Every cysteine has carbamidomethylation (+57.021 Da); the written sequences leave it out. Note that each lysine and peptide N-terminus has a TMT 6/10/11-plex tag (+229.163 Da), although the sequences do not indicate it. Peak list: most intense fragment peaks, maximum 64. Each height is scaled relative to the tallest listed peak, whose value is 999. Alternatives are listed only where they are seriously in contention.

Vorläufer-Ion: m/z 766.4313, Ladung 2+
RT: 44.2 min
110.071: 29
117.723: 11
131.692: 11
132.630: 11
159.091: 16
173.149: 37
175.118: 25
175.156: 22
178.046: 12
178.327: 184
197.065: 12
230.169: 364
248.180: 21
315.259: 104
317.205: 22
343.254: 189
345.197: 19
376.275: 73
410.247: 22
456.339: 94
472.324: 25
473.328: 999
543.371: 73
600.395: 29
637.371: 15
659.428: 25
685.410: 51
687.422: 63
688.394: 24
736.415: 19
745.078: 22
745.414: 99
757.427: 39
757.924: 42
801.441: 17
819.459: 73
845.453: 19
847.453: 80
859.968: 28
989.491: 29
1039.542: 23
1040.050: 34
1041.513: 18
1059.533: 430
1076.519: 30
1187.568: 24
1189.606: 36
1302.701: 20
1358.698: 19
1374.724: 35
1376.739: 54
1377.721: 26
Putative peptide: ILSGSCPDPK
Confidence: 99%
Modifications: only the fixed ones
Chemical formula: C61[13C]8H116N14[15N]2O20S
Calculated mass: 1530.8482 Da
Mass error: -0.1 ppm
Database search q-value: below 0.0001
Observed mass: 1530.848 Da
Marked peaks: 230.169 (whole tag); 315.259 (a1); 343.254 (b1); 376.275 (y1); 456.339 (b2); 473.328 (y2); 543.371 (b3); 600.395 (b4); 659.428 (a5); 685.410 (y4); 687.422 (b5); 757.427 (precursor-H2O++); 757.924 (precursor-NH3++); 819.459 (a6); 847.453 (b6); 989.491 (y7); 1041.513 (b8-H2O); 1059.533 (b8); 1076.519 (y8); 1189.606 (y9)

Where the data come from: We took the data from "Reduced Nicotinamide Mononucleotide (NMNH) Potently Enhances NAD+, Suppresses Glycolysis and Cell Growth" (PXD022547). Sample origin: Homo sapiens. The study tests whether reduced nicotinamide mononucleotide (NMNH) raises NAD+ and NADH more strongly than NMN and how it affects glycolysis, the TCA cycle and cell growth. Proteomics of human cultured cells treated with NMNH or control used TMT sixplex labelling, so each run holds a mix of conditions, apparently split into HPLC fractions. The sample: material: cultured cells. The protein sample was treated with trypsin for digestion. Acquisition details: instrument Orbitrap Fusion Lumos, fragmentation HCD.